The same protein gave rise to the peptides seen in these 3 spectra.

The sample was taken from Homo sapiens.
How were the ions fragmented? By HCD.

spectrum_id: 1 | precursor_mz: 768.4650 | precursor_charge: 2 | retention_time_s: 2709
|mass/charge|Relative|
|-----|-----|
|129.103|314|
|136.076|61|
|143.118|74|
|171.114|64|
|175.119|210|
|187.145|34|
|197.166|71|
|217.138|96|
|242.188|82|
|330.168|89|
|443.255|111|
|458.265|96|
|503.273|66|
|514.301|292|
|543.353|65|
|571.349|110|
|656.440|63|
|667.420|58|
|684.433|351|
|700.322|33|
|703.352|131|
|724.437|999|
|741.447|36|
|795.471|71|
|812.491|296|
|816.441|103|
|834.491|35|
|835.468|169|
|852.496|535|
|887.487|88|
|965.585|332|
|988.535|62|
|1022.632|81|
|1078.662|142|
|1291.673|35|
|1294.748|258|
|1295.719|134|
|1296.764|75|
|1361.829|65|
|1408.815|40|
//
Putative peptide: KLSELIQPLPLER, probability 99%
Peak assignments: 175.119 (y(1)), 514.301 (y(4)), 724.437 (y(6)), 852.496 (y(7)), 965.585 (y(8)), 1078.662 (y(9)), 1294.748 (y(11)), 242.188 (b(2)), 458.265 (b(4)), 571.349 (b(5)), 684.433 (b(6)), 812.491 (b(7)), 1022.632 (b(9)), 1361.829 (b(12)), 834.491 (y(7)-H2O), 835.468 (y(7)-NH3), 795.471 (b(7)-NH3), 543.353 (a(5)), 656.440 (a(6)), 330.168 (int(LSE)), 443.255 (int(LSEL))

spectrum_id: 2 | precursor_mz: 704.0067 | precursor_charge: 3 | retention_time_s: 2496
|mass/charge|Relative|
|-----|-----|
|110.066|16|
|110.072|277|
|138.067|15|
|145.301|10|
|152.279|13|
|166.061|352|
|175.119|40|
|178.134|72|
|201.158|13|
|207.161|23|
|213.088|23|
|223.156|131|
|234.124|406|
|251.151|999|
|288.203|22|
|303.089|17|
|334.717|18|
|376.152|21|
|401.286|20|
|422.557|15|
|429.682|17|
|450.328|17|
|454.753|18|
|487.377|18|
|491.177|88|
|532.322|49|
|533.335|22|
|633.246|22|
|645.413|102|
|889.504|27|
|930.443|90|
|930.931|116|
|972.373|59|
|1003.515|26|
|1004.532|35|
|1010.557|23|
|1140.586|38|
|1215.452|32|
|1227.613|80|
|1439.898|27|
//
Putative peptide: IHPDYDAASHDQDIMLLR, probability 99%
Peak assignments: 175.119 (y(1)), 288.203 (y(2)), 401.286 (y(3)), 532.322 (y(4)), 645.413 (y(5)), 1003.515 (y(8)), 1140.586 (y(9)), 1227.613 (y(10)), 930.443 (y(16) 2+), 251.151 (b(2)), 223.156 (a(2)), 213.088 (int(PD)), 376.152 (int(PDY)), 491.177 (int(PDYD)), 110.072 (imm(H))

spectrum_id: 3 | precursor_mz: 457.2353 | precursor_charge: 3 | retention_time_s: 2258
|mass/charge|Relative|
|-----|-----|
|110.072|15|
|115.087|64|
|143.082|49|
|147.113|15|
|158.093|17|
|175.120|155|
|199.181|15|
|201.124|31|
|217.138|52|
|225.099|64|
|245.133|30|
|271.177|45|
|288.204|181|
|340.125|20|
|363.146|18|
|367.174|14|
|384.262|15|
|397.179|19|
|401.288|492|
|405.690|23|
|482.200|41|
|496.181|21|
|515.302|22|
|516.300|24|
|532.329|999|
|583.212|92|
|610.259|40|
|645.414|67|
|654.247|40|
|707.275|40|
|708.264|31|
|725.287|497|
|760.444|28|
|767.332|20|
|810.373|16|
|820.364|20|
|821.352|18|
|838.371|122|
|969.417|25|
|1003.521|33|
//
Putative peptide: AASHDQDIMLLR, probability 99%
Peak assignments: 175.120 (y(1)), 288.204 (y(2)), 401.288 (y(3)), 532.329 (y(4)), 645.414 (y(5)), 760.444 (y(6)), 1003.521 (y(8)), 143.082 (b(2)), 367.174 (b(4)), 482.200 (b(5)), 610.259 (b(6)), 725.287 (b(7)), 363.146 (b(7) 2+), 838.371 (b(8)), 969.417 (b(9)), 158.093 (y(1)-NH3), 271.177 (y(2)-NH3), 384.262 (y(3)-NH3), 515.302 (y(4)-NH3), 707.275 (b(7)-H2O), 708.264 (b(7)-NH3), 820.364 (b(8)-H2O), 821.352 (b(8)-NH3), 115.087 (a(2)), 810.373 (a(8)), 217.138 (int(IM-CO)), 225.099 (int(SH)), 245.133 (int(IM)), 340.125 (int(SHD)), 496.181 (int(HDQD)), 110.072 (imm(H))

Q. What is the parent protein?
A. Kallikrein-6 (KLK6, Q92876).

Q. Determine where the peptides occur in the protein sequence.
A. IHPDYDAASHDQDIMLLR (94-111), AASHDQDIMLLR (100-111), KLSELIQPLPLER (117-129).

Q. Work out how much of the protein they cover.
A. 31 of the 244 residues, or 13%.